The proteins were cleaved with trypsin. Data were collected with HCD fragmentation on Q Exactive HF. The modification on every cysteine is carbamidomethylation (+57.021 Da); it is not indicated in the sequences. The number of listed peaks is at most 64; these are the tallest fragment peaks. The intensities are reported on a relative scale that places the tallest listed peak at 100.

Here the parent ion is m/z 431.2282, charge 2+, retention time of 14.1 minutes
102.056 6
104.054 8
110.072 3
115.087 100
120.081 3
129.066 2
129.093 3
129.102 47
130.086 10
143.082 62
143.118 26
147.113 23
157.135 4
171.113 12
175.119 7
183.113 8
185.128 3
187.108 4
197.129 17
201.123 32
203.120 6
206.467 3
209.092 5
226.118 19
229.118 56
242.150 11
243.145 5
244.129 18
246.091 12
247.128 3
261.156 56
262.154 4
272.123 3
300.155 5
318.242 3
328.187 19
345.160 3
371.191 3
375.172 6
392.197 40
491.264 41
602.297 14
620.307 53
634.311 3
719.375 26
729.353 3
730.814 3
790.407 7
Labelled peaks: y1+ +K at 147.11, y2+ +N at 261.16, y3+ +M at 392.20, y4+ +V at 491.26, y5+ +E at 620.31, y6+ +V at 719.38, y7+ +A at 790.41, b2+ +AA at 143.08, b3+ +V at 242.15, b4+ +E at 371.19, y1-H2O+ at 129.10, y1-NH3+ at 130.09, y2-H2O+ at 243.15, y2-NH3+ at 244.13, y3-NH3+ at 375.17, y5-H2O+ at 602.30, a2+ at 115.09, int(AV-CO) at 143.12, int(AV) at 171.11, int(VE-CO) at 201.12, int(VE) at 229.12, int(MN) at 246.09, int(AVE) at 300.16, int(VEV) at 328.19, int(VMN) at 345.16, E immonium at 102.06, M immonium at 104.05
Candidate: AAVEVMNK - confident
Elemental formula: C36H64N10O12S | Intensity explained: 87% | Cleavages seen: 7 of 7 | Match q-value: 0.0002